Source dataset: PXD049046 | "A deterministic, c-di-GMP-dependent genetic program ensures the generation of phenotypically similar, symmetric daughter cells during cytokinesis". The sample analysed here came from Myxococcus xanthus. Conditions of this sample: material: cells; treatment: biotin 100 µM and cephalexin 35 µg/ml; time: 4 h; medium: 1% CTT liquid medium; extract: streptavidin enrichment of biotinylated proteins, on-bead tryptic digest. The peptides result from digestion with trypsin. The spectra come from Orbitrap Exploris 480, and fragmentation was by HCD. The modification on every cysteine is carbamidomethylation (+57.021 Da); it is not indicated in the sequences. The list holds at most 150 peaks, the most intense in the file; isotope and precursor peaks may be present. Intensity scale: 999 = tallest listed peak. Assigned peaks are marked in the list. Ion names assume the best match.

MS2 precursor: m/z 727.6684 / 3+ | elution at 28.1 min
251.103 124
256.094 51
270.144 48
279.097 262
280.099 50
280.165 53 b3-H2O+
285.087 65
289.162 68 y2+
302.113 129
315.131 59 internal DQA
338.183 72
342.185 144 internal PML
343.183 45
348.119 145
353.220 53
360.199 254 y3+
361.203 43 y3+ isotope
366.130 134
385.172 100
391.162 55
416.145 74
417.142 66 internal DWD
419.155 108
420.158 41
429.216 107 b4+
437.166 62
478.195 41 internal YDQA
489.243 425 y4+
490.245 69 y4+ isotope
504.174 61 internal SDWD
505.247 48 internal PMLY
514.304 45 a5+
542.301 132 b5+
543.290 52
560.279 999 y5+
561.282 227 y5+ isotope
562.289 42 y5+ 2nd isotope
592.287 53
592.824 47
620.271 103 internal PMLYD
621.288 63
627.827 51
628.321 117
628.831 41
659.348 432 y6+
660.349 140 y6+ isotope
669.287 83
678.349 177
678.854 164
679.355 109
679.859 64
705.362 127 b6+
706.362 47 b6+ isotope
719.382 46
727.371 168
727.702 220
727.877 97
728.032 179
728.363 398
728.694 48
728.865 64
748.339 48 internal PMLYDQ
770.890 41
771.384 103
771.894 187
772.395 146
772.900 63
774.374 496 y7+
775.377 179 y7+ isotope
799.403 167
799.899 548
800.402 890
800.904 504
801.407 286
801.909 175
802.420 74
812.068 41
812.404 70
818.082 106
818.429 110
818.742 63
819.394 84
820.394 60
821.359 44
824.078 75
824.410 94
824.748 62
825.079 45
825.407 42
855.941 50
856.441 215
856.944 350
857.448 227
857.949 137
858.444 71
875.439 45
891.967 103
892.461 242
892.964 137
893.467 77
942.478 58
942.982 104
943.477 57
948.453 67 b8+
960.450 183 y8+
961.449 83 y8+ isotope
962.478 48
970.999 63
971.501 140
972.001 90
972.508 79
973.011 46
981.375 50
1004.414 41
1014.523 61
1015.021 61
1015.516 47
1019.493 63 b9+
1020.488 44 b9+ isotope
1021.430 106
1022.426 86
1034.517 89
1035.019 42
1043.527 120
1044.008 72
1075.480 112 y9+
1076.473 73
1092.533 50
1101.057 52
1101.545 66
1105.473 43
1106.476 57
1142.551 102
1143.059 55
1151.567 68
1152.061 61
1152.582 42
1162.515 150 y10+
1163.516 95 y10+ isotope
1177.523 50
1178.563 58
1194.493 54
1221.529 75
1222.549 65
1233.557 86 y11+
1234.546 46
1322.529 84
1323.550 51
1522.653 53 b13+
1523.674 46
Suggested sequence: LSPMLYDQASDWDVAEANR
Assignment confidence: 99%
PTMs: none; Precursor mass error: -0.5 ppm; Bonds covered: 13 of 18; Protein: Oxidoreductase, aldo/keto reductase family (MXAN_4003, Q1D590); Position in protein: 240-258; Protein's organism: Myxococcus xanthus; Neutral mass: 2179.983 Da; Specificity: one end was not made by the enzyme; Order not fixed by the main ion series: L1-M4, D7-Q8, N18-R19